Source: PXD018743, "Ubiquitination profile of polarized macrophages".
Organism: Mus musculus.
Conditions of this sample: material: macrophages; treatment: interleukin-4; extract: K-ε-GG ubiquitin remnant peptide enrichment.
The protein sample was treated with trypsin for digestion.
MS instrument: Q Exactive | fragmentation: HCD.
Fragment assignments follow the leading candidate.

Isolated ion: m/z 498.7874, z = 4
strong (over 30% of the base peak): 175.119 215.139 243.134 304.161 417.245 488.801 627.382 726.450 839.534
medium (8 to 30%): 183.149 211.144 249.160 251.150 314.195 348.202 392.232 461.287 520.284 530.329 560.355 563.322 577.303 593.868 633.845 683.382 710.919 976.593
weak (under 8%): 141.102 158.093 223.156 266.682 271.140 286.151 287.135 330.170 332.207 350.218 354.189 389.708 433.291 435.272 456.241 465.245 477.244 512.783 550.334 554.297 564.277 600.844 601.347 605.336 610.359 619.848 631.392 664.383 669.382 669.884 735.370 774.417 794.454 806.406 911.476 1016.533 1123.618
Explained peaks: 175.119 [y1] | 304.161 [y2] | 417.245 [y3] | 530.329 [y4] | 627.382 [y5] | 314.195 [y5^2+] | 726.450 [y6] | 839.534 [y7] | 976.593 [y8] | 488.801 [y8^2+] | 593.868 [y10^2+] | 710.919 [y12^2+] | 243.134 [b2] | 330.170 [b3] | 735.370 [b5] | 806.406 [b6] | 1016.533 [b8] | 577.303 [b9^2+] | 633.845 [b10^2+] | 683.382 [b11^2+] | 158.093 [y1-17] | 286.151 [y2-18] | 287.135 [y2-17] | 610.359 [y5-17] | 554.297 [b4-18] | 215.139 [a2] | 183.149 [int. PL-28] | 211.144 [int. PL] | 223.156 [int. LH-28] | 251.150 [int. LH] | 348.202 [int. PLH] | 350.218 [int. HLV] | 461.287 [int. PLHL] | 477.244 [int. K(gg)YA] | 560.355 [int. PLHLV] | 564.277 [int. SK(gg)YA]
Peptide call: LESK(gg)YAPLHLVPLIER
P(correct): 99%
Alternative assignments: -
Monoisotopic mass: 1991.1204 Da
Explained intensity: 83%
Bonds covered: 13 of 15
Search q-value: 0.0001
Species: Mus musculus
Order not shown by the fragments: L1-E2, P7-L8